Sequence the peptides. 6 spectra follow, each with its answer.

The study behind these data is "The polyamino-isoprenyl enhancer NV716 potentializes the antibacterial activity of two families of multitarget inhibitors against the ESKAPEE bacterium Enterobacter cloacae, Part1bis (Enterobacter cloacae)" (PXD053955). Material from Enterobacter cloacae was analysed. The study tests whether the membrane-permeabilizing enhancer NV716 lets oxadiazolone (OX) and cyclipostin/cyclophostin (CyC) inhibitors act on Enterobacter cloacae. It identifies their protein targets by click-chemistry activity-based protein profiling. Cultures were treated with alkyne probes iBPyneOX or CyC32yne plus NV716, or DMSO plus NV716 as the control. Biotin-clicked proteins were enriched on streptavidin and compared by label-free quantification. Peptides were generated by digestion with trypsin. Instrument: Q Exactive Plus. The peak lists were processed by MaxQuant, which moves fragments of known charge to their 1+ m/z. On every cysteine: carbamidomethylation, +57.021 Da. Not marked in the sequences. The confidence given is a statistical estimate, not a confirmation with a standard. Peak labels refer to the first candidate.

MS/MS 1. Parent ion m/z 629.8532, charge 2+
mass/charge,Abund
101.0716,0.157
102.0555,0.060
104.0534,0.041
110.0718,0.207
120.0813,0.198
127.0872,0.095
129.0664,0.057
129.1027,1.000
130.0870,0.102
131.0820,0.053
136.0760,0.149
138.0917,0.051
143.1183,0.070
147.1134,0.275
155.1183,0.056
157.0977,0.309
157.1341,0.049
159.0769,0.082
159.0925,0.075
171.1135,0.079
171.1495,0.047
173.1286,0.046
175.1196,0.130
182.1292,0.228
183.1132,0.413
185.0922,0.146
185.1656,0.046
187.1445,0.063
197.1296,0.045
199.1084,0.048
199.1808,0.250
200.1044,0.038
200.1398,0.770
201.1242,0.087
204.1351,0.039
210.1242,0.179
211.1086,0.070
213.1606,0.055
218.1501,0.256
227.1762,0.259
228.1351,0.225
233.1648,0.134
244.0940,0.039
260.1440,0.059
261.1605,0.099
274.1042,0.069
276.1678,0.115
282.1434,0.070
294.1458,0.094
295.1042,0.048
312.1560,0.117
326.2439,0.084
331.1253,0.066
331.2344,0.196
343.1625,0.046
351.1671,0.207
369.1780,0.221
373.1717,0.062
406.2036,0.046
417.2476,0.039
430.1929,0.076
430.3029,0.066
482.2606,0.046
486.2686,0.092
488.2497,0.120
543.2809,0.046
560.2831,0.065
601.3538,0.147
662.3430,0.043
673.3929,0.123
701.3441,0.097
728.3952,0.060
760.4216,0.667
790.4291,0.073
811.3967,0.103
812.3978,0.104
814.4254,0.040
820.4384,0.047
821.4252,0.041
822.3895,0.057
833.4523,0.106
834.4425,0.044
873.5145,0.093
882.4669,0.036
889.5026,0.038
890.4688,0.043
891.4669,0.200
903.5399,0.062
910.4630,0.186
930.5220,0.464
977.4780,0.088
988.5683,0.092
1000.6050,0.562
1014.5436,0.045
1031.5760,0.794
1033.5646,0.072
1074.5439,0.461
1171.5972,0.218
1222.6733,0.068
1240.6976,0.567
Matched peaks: 147.11 = y_1, 218.15 = y_2, 331.23 = y_3, 430.30 = y_4, 673.39 = y_6, 760.42 = y_7, 873.51 = y_8, 930.52 = y_9, 1031.58 = y_10, 228.14 = b_2, 129.10 = y_1-18, 130.09 = y_1-17, 201.12 = y_2-17, 1014.54 = y_10-17, 210.12 = b_2-18, 211.11 = b_2-17, 312.16 = b_3-17, 369.18 = b_4-17, 482.26 = b_5-17, 811.40 = b_8-18, 910.46 = b_9-18, 101.07 = a_1, 200.14 = a_2, 331.13 = int SNE, 343.16 = int NEV, 430.19 = int SNEV, 102.06 = Imm-E, 812.40 = b_8-18 M+1
Rank 1: QVTGLSNEVIAK 99%
Precursor error: -0.8 ppm | Bonds covered: 9 of 11 | Observed mass: 1257.692 Da

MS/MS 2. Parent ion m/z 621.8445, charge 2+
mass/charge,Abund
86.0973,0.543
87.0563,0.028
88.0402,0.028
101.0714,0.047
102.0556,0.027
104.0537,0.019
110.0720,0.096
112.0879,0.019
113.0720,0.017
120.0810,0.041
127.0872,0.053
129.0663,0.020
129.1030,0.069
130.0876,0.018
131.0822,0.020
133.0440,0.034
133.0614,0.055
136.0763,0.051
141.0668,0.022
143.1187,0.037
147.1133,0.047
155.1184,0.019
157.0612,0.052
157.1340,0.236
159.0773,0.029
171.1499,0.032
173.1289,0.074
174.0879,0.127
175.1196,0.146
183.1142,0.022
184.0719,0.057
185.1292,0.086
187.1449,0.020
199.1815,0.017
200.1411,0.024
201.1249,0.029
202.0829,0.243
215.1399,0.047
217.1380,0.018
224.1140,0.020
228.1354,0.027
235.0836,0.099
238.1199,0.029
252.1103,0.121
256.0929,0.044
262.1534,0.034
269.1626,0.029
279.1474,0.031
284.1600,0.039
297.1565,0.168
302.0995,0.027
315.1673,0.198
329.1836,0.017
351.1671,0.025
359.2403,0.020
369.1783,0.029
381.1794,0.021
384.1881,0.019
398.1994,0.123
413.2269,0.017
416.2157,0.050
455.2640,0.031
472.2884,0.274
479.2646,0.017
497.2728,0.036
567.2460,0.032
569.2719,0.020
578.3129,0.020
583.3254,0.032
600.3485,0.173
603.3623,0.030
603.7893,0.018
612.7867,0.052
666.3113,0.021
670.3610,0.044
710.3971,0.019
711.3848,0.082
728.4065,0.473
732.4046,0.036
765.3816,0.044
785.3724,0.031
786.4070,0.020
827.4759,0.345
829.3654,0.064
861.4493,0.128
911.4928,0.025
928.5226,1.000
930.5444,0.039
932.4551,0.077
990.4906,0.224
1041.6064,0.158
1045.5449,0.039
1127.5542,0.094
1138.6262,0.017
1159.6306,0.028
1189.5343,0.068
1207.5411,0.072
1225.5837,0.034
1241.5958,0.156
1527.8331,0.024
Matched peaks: 175.12 = y_1, 262.15 = y_2, 472.29 = y_4, 600.35 = y_5, 728.41 = y_6, 827.48 = y_7, 928.52 = y_8, 1041.61 = y_9, 202.08 = b_2, 315.17 = b_3, 416.22 = b_4, 455.26 = y_4-17, 583.33 = y_5-17, 710.40 = y_6-18, 711.38 = y_6-17, 911.49 = y_8-17, 184.07 = b_2-18, 297.16 = b_3-18, 497.27 = b_5-18, 87.06 = a_1, 174.09 = a_2, 173.13 = int SI-28, 183.11 = int SI-18, 187.14 = int IT-28, 200.14 = int VQ-28, 201.12 = int SI, 215.14 = int IT, 228.14 = int VQ, 329.18 = int TVQ, 86.10 = Imm-L/I, 101.07 = Imm-Q, 112.09 = Imm-R-17
Rank 1: NSITVQQPLSR 99%
Precursor error: +1.3 ppm | Bonds covered: 8 of 10 | Protein match: STY4199-like HEPN domain-containing protein (HWQ14_06250, A0A7H8UBP5) | Position in protein: 241-251 | Protein's organism: Enterobacter cloacae | Observed mass: 1241.674 Da

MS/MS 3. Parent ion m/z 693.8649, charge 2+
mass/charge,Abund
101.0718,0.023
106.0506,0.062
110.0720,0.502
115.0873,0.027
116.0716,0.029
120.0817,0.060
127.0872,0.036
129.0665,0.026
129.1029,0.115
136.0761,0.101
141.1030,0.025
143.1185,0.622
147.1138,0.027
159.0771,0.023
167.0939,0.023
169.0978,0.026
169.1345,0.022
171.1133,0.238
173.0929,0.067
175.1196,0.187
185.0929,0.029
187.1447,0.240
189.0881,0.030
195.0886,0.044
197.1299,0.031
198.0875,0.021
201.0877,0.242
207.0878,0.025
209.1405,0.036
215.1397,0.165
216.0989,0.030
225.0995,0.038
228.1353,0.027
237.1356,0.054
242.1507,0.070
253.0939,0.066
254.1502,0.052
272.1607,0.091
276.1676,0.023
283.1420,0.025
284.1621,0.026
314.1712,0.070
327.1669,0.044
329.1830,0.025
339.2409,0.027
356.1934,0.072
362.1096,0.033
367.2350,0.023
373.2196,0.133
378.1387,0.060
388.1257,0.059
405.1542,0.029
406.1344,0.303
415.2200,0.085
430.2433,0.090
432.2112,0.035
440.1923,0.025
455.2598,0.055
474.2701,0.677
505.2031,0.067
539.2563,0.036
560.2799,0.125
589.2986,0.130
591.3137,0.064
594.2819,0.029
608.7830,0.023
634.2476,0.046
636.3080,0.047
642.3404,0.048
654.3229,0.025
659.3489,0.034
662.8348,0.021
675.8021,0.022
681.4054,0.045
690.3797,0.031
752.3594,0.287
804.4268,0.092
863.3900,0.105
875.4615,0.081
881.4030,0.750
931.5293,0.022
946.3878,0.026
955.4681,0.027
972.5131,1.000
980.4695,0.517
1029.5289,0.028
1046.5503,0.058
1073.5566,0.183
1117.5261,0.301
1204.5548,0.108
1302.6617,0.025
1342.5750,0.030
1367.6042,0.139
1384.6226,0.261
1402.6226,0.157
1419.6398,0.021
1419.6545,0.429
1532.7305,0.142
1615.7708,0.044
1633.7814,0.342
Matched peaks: 175.12 = y_1, 276.17 = y_2, 591.31 = y_5, 690.38 = y_6, 804.43 = y_7, 875.46 = y_8, 972.51 = y_9, 1073.56 = y_10, 201.09 = b_2, 314.17 = b_3, 415.22 = b_4, 173.09 = a_2
Rank 1: AEITPANVDTVTR 99%
Precursor error: +0.1 ppm | Bonds covered: 9 of 12 | Protein match: 2,3,4,5-tetrahydropyridine-2,6-dicarboxylate N-succinyltransferase (dapD, A0A330G958) | Position in protein: 16-28 | Protein's organism: Enterobacter cloacae | Observed mass: 1385.715 Da

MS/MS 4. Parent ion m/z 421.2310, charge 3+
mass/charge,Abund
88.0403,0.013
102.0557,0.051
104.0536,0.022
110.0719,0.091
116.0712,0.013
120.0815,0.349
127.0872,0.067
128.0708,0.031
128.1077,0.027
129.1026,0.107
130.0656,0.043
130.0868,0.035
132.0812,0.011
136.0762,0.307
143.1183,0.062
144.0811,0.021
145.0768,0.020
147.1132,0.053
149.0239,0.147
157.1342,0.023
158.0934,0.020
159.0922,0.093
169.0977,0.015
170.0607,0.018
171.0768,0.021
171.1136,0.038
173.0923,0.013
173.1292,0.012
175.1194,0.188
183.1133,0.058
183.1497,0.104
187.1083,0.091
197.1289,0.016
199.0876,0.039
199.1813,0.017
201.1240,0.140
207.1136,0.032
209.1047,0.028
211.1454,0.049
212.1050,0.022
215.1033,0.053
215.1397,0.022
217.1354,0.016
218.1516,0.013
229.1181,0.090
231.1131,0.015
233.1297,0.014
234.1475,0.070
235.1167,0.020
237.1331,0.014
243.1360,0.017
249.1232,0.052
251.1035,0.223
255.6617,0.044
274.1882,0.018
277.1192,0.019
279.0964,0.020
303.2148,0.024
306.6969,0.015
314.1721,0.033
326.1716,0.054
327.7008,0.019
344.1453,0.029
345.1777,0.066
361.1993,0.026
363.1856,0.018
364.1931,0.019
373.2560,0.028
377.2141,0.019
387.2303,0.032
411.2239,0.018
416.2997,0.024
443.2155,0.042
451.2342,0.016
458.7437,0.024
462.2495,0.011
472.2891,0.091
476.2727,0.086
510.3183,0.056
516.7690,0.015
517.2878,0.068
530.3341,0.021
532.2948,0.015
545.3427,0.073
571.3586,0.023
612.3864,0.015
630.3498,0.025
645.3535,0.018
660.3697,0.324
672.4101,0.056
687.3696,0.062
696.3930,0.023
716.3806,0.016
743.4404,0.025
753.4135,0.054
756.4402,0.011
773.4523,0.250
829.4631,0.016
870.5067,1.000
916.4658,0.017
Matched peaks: 175.12 = y_1, 303.21 = y_2, 416.30 = y_3, 545.34 = y_4, 660.37 = y_5, 773.45 = y_6, 387.23 = y_6(2+), 870.51 = y_7, 517.29 = y_8(2+), 229.12 = b_2, 158.09 = y_1-17, 201.12 = a_2, 183.15 = int PL-28, 211.15 = int PL, 215.14 = int EL-28, 243.14 = int EL, 251.10 = int DY-28, 279.10 = int DY, 326.17 = int PLD, 696.39 = int PLDELK, 88.04 = Imm-D, 102.06 = Imm-E, 136.08 = Imm-Y
Rank 1: IDYPLDELKR 99%
Precursor error: -0.2 ppm | Bonds covered: 8 of 9 | Observed mass: 1260.671 Da

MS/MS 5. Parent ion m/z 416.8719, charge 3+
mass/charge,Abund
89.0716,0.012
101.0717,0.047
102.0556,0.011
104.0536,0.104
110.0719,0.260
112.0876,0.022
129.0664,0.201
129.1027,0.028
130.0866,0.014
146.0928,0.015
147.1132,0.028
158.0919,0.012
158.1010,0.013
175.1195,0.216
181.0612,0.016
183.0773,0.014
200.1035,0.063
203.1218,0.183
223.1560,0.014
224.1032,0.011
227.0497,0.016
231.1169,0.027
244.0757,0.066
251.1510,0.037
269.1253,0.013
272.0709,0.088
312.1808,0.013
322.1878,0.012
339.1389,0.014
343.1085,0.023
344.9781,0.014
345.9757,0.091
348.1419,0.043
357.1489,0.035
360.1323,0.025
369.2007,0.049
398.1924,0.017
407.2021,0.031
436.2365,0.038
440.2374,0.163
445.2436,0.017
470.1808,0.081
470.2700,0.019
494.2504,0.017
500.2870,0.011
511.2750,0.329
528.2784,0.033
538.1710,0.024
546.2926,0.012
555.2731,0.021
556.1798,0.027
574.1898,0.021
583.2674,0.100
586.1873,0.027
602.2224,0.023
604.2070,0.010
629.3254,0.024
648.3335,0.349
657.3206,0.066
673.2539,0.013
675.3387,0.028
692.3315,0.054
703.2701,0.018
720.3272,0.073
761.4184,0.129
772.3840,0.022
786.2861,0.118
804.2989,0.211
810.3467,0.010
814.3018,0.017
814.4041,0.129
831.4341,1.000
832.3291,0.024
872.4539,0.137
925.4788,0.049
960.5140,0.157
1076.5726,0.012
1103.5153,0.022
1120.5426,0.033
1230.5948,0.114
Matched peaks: 175.12 = y_1, 312.18 = y_2, 369.20 = y_3, 440.24 = y_4, 511.28 = y_5, 648.33 = y_6, 761.42 = y_7, 445.24 = y_8(2+), 960.51 = y_9, 1120.54 = y_10, 360.13 = b_3, 158.09 = y_1-17, 494.25 = y_5-17, 872.45 = y_8-17, 1103.52 = y_10-17, 272.07 = b_2-17, 343.11 = b_3-17, 470.18 = b_4-18, 583.27 = b_5-18, 720.33 = b_6-18, 101.07 = a_1, 129.07 = int AG, 200.10 = int AQ, 223.16 = int LH-28, 251.15 = int LH, 322.19 = int LHA, 110.07 = Imm-H, 112.09 = Imm-R-17
Rank 1: QCAQLHAAGHR 99%
Precursor error: -0.2 ppm | Bonds covered: 10 of 10 | Observed mass: 1247.594 Da

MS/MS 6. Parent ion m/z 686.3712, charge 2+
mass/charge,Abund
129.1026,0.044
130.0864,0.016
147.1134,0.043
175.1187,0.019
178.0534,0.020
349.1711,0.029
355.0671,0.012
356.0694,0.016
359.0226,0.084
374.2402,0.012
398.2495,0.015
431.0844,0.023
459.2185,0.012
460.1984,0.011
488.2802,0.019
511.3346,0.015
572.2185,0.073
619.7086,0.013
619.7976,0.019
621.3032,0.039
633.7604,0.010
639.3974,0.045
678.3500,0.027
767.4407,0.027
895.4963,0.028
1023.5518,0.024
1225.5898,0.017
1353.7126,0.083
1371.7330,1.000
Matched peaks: 147.11 = y_1, 349.17 = y_3, 398.25 = b_3, 511.33 = b_4, 639.40 = b_5, 767.44 = b_6, 895.50 = b_7, 1023.55 = b_8, 129.10 = y_1-18, 130.09 = y_1-17, 459.22 = y_4-18, 460.20 = y_4-17, 1371.73 = parent
Rank 1: RLQLQQQQSDK 85% or RIQLQQQQSDK 5%
Precursor error: +0.9 ppm | Bonds covered: 7 of 10 | Observed mass: 1370.728 Da